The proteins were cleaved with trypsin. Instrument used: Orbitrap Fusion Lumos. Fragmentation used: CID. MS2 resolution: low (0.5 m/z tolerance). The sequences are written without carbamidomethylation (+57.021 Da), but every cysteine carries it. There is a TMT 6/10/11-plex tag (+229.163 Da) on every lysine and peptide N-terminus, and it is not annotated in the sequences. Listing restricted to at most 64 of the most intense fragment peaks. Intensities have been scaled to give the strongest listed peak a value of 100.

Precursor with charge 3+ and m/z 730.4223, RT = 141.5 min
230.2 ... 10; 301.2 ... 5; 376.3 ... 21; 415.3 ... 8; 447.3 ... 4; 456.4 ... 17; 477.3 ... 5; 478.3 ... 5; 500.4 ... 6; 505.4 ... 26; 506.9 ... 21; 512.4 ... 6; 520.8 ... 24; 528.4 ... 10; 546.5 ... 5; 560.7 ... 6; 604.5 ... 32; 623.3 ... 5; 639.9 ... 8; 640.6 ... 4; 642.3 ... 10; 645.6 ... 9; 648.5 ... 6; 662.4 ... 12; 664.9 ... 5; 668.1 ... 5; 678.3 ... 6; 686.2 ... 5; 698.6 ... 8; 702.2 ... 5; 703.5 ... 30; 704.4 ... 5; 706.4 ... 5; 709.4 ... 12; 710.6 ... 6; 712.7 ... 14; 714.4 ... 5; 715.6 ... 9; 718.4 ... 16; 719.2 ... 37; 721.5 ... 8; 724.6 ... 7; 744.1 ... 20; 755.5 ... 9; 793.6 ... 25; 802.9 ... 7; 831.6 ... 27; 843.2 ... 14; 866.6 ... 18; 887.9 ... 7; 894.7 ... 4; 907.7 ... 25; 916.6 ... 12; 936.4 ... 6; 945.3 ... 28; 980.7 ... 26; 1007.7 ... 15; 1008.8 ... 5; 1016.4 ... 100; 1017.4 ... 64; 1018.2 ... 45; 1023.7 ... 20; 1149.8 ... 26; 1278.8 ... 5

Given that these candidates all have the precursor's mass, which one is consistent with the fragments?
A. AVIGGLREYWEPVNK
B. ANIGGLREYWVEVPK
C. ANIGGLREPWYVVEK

Option: C; peptide: ANIGGLREPWYVVEK. Matched b and y ion counts: 5 for A, 16 for B and 24 for C.

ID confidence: 99%
Peak labels: 376.3 = y1, 505.4 = y2, 604.5 = y3, 703.5 = y4, 866.6 = y5, 1149.8 = y7, 1278.8 = y8, 639.9 = y8++, 802.9 = y11++, 831.6 = y12++, 945.3 = y14++, 301.2 = b1, 415.3 = b2, 528.4 = b3, 642.3 = b5, 755.5 = b6, 456.4 = b7++, 520.8 = b8++, 662.4 = b10++, 744.1 = b11++, 793.6 = b12++, 843.2 = b13++, 907.7 = b14++, 894.7 = b7-NH3, 1023.7 = b8-NH3, 500.4 = a3, 724.6 = parent-H2O+++, 704.4 = y4 isotope